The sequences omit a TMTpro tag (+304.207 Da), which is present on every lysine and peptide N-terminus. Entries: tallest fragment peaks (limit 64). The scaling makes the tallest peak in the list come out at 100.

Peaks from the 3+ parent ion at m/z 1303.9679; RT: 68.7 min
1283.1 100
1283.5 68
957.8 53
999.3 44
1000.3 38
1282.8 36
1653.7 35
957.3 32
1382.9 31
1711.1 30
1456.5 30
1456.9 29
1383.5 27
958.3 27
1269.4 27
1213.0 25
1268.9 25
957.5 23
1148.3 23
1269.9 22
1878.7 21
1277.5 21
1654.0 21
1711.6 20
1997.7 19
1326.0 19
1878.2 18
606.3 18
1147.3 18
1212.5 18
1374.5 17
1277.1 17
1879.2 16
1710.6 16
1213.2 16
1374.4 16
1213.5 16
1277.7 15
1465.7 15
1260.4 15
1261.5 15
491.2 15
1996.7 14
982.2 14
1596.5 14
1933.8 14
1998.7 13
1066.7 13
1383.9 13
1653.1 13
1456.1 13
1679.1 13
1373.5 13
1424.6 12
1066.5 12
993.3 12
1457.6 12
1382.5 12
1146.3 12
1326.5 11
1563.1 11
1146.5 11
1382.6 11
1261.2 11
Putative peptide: ADN(deam)NFNKEQQN(deam)AFYEILNM(ox)PNLNEEQR
Confidence in the match: doubtful, 20%
Competing matches: ADN(deam)NFN(deam)KEQQNAFYEILNM(ox)PNLNEEQR - doubtful, 20%; ADN(deam)N(deam)FNKEQQNAFYEILNM(ox)PNLNEEQR - doubtful, 10%; ADN(deam)NFNKEQ(deam)QNAFYEILNM(ox)PNLNEEQR - doubtful, 5%
Precursor neutral mass: 3908.882 Da
What each peak is (best match):
b11++: 957.8
y8+ or y16++: 999.3
b18++: 1382.9
b16++: 1269.4
b15++: 1213.0
b14++: 1148.3
b17++: 1326.0
b3+: 606.3
y25++: 1710.6
y21++: 1465.7
y10+ or b16-H2O++: 1260.4
b2+: 491.2
b13++: 1066.7
y24++: 1653.1
b19++ or y21-H2O++: 1456.1
y11+: 1373.5
b12++: 993.3
y9+: 1146.3

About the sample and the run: The sample was prepared from Homo sapiens. The study identifies regulators of human primed-to-naïve pluripotent stem cell reprogramming using a genome-wide CRISPR screen. The mass spectrometry part uses qPLEX-RIME to compare chromatin-bound interactors of the PRC1.3 subunit PCGF3 in primed cells, primed cells after 48 hours in 5i/L/A reprogramming medium, naïve cells and primed cells lacking PCGF3/5, multiplexed with TMT 16-plex. Peptides were produced with trypsin as the protease. Note that the data were acquired on Orbitrap Fusion Lumos with CID fragmentation. The fragment scans are low resolution (about ±0.5 m/z).